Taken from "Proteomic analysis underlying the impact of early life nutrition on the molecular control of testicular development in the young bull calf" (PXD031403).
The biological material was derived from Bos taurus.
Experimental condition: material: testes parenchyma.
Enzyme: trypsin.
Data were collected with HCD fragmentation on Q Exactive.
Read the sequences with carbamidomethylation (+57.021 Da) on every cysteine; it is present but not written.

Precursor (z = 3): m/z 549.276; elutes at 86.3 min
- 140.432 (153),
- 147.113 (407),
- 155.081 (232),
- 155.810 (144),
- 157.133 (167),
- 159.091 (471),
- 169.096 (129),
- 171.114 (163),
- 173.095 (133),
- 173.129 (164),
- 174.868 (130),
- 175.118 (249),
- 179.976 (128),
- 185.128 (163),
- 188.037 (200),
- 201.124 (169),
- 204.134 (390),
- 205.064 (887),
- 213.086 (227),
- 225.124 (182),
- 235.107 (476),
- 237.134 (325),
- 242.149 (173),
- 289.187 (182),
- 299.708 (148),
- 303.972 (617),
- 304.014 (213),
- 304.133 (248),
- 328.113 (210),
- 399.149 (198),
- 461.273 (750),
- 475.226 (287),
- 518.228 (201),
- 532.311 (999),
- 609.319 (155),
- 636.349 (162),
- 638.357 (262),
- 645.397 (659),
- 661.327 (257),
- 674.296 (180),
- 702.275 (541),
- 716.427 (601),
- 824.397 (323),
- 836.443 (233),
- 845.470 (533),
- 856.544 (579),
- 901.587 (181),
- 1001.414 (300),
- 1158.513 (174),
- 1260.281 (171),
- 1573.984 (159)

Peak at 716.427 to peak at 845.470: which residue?
The peaks are 129.043 apart, matching glutamate (E) with residue mass 129.043.

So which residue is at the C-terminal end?
K, that is, lysine.

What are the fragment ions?
147.113 = y1, 204.134 = y2, 461.273 = y5, 532.311 = y6, 645.397 = y7, 716.427 = y8, 845.470 = y9, 205.064 = b2, 304.133 = b3, 702.275 = b7, 1001.414 = b10, 157.133 = internal-AL-CO, 171.114 = internal-AV, 173.129 = internal-SL-CO, 185.128 = internal-AL, 201.124 = internal-SL, 213.086 = internal-PD, 242.149 = internal-LAG, 328.113 = internal-PDD, 399.149 = internal-PDDA

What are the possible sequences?
#1 GM(+15.99)VPDDAVEALAGSLGK (confidence 99%)

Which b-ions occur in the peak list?
b2, b3, b7 and b10.

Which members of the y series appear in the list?
y1, y2, y5, y6, y7, y8 and y9.